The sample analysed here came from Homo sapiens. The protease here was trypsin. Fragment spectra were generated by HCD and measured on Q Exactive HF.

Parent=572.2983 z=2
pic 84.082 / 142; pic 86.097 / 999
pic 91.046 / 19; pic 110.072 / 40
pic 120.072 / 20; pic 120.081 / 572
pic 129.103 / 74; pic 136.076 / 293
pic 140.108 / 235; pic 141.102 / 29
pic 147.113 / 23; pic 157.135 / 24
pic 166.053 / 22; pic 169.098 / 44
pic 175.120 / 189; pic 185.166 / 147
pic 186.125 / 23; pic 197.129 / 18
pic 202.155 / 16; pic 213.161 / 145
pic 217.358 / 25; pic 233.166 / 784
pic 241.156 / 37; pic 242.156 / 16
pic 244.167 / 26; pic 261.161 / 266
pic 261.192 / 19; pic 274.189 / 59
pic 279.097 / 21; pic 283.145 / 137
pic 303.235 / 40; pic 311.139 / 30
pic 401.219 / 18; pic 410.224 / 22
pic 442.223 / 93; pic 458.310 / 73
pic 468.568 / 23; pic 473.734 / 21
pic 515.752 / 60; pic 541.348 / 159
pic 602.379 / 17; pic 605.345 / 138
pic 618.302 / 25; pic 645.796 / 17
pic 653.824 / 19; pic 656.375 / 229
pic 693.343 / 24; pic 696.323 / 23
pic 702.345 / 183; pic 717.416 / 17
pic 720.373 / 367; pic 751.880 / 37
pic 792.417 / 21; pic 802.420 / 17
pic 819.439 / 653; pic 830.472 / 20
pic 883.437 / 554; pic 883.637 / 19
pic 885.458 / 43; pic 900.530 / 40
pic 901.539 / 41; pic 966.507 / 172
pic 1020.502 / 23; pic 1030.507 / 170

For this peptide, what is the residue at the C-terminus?
Arginine, i.e. R.

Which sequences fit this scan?
IFYDM[Oxidation]K[Propionyl]VR
ID confidence: 90%

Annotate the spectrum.
mz,ion
86.097,L/I immonium
120.081,F immonium
136.076,Y immonium
175.120,y1
233.166,a2
261.161,b2
274.189,y2
279.097,int YD
283.145,int FY-CO
311.139,int FY
410.224,y6-CH4SO++
442.223,y6++
458.310,y3
515.752,y7++
541.348,y4-CH4SO
605.345,y4
656.375,y5-CH4SO
720.373,y5
819.439,y6-CH4SO
883.437,y6
966.507,y7-CH4SO
1030.507,y7

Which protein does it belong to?
Destrin (DSTN, P60981), residues 14 to 21.

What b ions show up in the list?
b2.

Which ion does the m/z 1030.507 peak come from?
The ion observed at m/z 1030.507 is y7. It represents the last 7 residues (FYDMKVR), charge 1+.